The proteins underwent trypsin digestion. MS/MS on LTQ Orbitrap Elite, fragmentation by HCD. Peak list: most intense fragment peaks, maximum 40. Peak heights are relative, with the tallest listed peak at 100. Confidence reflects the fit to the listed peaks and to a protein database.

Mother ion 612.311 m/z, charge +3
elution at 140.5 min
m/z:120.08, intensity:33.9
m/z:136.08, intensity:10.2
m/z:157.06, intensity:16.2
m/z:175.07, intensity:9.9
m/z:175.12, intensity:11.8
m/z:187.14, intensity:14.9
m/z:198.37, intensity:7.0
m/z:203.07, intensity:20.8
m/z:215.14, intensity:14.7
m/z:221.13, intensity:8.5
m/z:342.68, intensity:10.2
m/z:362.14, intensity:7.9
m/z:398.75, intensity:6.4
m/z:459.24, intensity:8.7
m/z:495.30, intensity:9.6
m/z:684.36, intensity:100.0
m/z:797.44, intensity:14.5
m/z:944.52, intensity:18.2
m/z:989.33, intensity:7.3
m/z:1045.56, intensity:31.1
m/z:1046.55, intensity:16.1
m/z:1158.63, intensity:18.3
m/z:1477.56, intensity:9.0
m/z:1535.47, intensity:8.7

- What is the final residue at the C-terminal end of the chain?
  R = arginine.

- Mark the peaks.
  175.12 = y1; 459.24 = y3; 684.36 = y5; 342.68 = y5 2+; 797.44 = y6; 944.52 = y7; 1045.56 = y8; 1158.63 = y9; 203.07 = b2; 175.07 = a2; 187.14 = int TI-CO; 215.14 = int TI; 362.14 = int MET; 120.08 = immonium F

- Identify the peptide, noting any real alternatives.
    SDMETILTFIPQFHR: high